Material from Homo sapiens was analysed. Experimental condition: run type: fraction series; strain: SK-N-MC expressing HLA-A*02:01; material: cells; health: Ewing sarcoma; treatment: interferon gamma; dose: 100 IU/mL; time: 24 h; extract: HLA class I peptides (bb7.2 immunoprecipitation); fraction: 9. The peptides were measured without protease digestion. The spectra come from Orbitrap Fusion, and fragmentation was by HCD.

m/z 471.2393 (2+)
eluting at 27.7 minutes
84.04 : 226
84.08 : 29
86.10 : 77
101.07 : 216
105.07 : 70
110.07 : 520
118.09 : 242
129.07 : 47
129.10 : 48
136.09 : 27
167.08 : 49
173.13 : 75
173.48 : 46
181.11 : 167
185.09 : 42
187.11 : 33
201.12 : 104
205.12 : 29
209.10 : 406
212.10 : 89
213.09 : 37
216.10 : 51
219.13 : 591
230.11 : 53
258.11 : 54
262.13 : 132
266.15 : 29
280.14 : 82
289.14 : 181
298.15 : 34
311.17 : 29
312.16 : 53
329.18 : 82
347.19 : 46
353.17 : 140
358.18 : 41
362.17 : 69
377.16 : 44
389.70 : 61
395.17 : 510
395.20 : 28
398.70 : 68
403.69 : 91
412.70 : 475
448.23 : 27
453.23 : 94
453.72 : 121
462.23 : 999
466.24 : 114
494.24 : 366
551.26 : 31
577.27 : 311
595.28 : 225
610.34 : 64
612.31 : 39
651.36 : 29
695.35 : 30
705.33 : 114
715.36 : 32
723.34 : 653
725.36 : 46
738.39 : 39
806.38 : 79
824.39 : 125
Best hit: HAADVTQTV
Chance of being right: 0.99
Formula: C39H64N12O15 | Theoretical neutral mass: 940.4614 Da | Mass error: +2.8 ppm | Intensity explained: 84% | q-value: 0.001 | Order not shown by the fragments: H1-A2
Assignments:
84.04,imm(Q-NH3)
101.07,imm(Q)
110.07,imm(H)
118.09,y(1)
181.11,a(2)
201.12,y(2)-H2O
209.10,b(2)
212.10,internal TQ-H2O
219.13,y(2)
230.11,internal TQ
258.11,internal AAD
262.13,b(3)-H2O
280.14,b(3)
289.14,b(6)-H2O^2
298.15,b(6)^2
329.18,y(3)-H2O
347.19,y(3)
353.17,b(7)-H2O^2
362.17,b(7)^2
377.16,b(4)-H2O
395.17,b(4)
403.69,b(8)-H2O^2
412.70,b(8)^2
462.23,p-H2O^2
466.24,a(5)
494.24,b(5)
577.27,b(6)-H2O
595.28,b(6)
695.35,a(7)
705.33,b(7)-H2O
715.36,y(7)-H2O
723.34,b(7)
806.38,b(8)-H2O
824.39,b(8)